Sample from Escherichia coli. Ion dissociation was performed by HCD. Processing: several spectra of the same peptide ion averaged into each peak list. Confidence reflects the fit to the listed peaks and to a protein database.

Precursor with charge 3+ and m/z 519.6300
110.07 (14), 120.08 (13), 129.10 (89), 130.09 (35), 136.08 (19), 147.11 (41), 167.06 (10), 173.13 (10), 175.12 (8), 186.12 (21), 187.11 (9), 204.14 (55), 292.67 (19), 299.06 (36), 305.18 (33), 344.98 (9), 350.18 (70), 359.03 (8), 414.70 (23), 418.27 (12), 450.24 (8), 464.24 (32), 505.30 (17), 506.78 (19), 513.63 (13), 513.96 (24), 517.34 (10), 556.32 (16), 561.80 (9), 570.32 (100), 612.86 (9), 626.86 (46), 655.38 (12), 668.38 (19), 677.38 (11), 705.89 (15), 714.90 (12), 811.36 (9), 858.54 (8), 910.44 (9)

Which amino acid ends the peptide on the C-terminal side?
Lysine, K.

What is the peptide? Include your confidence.
1. IRR(carb)DDEVIVLTGK, high

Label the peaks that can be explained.
129.10 y1-H2O, 130.09 y1-NH3, 147.11 y1, 186.12 y2-H2O, 187.11 y2-NH3, 204.14 y2, 292.67 b4++, 305.18 y3, 350.18 b5++, 414.70 b6++, 418.27 y4, 464.24 b7++, 513.63 precursor-H2O+++, 513.96 precursor-NH3+++, 517.34 y5, 561.80 b9-NH3++, 570.32 b9++, 626.86 b10++, 668.38 b11-H2O++, 677.38 b11++, 705.89 b12++, 858.54 y8, 910.44 b7-NH3

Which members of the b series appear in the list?
b4, b5, b6, b7, b9, b10, b11 and b12.

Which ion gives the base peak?
The ion b9++ accounts for m/z 570.32: the first 9 residues (IRRDDEVIV), charge 2+.

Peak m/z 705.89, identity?
The peak at m/z 705.89 is the ion b12++, which here means the first 12 residues (IRRDDEVIVLTG), charge 2+.

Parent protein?
Large ribosomal subunit protein uL24 (rplX, P60624), residues 5 to 17.